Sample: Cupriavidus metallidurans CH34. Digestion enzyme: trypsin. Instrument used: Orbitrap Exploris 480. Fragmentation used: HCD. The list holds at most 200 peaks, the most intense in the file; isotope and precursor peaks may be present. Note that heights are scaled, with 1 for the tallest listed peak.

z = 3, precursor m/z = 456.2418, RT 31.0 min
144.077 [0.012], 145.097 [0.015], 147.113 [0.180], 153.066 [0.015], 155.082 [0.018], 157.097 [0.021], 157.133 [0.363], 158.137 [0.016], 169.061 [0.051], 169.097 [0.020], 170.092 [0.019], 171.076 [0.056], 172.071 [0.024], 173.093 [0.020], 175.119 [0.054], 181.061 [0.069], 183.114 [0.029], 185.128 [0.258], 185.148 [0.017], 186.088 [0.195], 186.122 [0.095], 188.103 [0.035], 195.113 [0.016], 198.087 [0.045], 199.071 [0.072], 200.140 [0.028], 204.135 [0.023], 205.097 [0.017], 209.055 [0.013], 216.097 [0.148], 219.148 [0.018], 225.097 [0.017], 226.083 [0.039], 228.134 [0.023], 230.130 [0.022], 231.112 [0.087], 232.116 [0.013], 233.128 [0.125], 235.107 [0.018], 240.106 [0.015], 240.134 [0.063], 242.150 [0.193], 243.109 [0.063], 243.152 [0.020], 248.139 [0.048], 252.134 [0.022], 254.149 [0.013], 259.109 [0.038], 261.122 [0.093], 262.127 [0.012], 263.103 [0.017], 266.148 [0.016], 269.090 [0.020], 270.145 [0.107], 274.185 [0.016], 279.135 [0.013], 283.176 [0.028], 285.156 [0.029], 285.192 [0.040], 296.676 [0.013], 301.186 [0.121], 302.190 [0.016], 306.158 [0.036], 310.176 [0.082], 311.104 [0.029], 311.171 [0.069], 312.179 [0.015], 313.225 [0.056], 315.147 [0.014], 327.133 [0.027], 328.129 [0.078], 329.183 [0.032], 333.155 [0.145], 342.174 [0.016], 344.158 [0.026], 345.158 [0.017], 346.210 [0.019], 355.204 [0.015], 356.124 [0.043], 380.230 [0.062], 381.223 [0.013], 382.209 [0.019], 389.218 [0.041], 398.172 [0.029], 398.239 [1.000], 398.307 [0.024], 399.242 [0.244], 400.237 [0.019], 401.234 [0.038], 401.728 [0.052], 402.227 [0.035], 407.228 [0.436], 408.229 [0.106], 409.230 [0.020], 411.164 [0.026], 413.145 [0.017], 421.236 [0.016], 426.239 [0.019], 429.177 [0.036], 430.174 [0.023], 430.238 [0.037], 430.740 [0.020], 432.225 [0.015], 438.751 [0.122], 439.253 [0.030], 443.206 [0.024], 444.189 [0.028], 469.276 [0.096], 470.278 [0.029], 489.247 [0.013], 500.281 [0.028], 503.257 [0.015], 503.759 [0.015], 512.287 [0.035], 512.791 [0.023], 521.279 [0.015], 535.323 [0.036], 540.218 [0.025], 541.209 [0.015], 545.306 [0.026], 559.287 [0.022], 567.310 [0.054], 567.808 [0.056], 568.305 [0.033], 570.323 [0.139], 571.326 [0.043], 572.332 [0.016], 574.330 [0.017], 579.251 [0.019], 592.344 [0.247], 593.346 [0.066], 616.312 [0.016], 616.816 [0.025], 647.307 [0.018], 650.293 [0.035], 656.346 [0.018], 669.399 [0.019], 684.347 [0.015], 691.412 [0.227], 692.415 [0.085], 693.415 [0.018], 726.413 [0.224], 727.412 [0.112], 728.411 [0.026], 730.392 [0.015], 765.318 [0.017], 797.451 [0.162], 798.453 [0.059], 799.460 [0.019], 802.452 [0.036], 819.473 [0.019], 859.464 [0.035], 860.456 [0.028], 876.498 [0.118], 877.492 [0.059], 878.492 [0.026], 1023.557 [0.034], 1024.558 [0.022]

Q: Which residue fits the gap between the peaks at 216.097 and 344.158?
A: Subtraction gives 128.061, which matches the residue mass of glutamine (Q) (128.059).

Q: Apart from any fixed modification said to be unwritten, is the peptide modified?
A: The answer is no.

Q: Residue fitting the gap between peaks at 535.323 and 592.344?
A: The separation is 57.021, consistent with glycine (G) at residue mass 57.021.

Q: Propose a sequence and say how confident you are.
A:
#1 TNQFGQVGKPYK, probability 99%

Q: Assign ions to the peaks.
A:
| m/z | ion |
|---|---|
| 147.11 | y1 |
| 188.10 | a2 |
| 198.09 | b2-H2O |
| 199.07 | b2-NH3 |
| 216.10 | b2 |
| 283.18 | internal-GKP |
| 285.16 | internal-GQV |
| 285.19 | internal-VGK |
| 296.68 | y5++ |
| 310.18 | y2 |
| 327.13 | b3-NH3 |
| 333.16 | internal-QFG |
| 342.17 | internal-GQVG |
| 344.16 | b3 |
| 346.21 | y6++ |
| 389.22 | y3-H2O |
| 401.73 | y7-NH3++ |
| 402.23 | y7-NH3++ isotope |
| 407.23 | y3 |
| 408.23 | y3 isotope |
| 409.23 | y3 2nd isotope |
| 430.24 | y8-NH3++ |
| 430.74 | y8-NH3++ isotope |
| 432.23 | internal-FGQV |
| 438.75 | y8++ |
| 439.25 | y8++ isotope |
| 512.29 | y9++ |
| 512.79 | y9++ isotope |
| 535.32 | y4 |
| 592.34 | y5 |
| 593.35 | y5 isotope |
| 691.41 | y6 |
| 692.42 | y6 isotope |
| 693.42 | y6 2nd isotope |
| 802.45 | y7-NH3 |
| 819.47 | y7 |
| 859.46 | y8-NH3 |
| 876.50 | y8 |
| 1023.56 | y9 |
| 1024.56 | y9 isotope |

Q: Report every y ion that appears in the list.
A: y1, y2, y3, y4, y5, y6, y7, y8 and y9.

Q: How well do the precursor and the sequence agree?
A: The calculated m/z is 456.2420, so the error is -0.4 ppm.

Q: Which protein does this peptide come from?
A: DUF1254 domain-containing protein (Rmet_5000, Q1LDB4), residues 173 to 184.

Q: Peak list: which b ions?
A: b2 and b3.